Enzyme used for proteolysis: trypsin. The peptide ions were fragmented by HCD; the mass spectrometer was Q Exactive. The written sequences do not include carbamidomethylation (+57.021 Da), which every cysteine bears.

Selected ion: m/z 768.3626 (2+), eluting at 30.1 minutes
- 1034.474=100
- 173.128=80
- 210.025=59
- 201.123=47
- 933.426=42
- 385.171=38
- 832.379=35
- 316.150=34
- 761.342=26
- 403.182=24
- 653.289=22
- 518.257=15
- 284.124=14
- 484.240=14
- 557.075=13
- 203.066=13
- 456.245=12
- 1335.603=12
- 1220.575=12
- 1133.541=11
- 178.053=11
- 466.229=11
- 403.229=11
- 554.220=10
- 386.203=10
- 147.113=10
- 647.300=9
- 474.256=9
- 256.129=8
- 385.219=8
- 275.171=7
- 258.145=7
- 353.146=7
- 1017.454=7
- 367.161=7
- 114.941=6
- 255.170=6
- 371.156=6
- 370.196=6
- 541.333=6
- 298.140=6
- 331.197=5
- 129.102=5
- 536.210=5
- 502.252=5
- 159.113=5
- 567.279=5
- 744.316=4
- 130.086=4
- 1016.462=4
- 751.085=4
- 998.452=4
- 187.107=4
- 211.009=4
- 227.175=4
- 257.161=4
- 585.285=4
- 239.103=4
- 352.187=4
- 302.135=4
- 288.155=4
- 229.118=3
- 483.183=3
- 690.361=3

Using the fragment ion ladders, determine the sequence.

A precursor at m/z 768.3626 with charge 2+ means a neutral mass of 1534.711 Da.

y-ion series, C-terminus onward, starting at 19.018 (water plus a proton):
y1 147.113: +128.095 = K
y2 275.171: +128.058 = Q
y3 403.229: +128.058 = Q
y4 518.257: +115.028 = D
y5 647.300: +129.043 = E
y6 761.342: +114.042 = N
y7 832.379: +71.037 = A
y8 933.426: +101.047 = T
y9 1034.474: +101.048 = T
y10 1133.541: +99.067 = V
y11 1220.575: +87.034 = S
y12 1335.603: +115.028 = D
From: last y ion; to: whole peptide (MH+); difference: 200.11 = a mass that would fit L/I + S, or T + V

From a start of one proton (1.007), the b ions read from the N-terminal end:
b2 201.123: +200.116 = a mass that would fit L/I + S, or T + V
b3 316.150: +115.027 = D
b4 403.182: +87.032 = S
b5 502.252: +99.070 = V

What the steps support is <gap 200.116>DSVTTANEDQQK; they leave the rest open.

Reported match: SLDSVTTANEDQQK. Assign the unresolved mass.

200.116 = SL (calculated 200.116)
Total: 1534.711 Da calculated, 1534.711 Da from the precursor.

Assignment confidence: 0.99
Explained peaks:
- y1, 147.113
- y2, 275.171
- y3, 403.229
- y4, 518.257
- y5, 647.300
- y6, 761.342
- y7, 832.379
- y8, 933.426
- y9, 1034.474
- y10, 1133.541
- y10++, 567.279
- y11, 1220.575
- y12, 1335.603
- b2, 201.123
- b3, 316.150
- b4, 403.182
- b5, 502.252
- y1-H2O, 129.102
- y1-NH3, 130.086
- y2-H2O, 257.161
- y2-NH3, 258.145
- y3-H2O, 385.219
- y3-NH3, 386.203
- y6-NH3, 744.316
- y9-H2O, 1016.462
- y9-NH3, 1017.454
- b3-H2O, 298.140
- b4-H2O, 385.171
- b5-H2O, 484.240
- b6-H2O, 585.285
- a2, 173.128
- a3, 288.155
- a5, 474.256
- internal-SV-CO, 159.113
- internal-SV, 187.107
- internal-DS, 203.066
- internal-LD, 229.118
- internal-DSV-H2O, 284.124
- internal-DSV, 302.135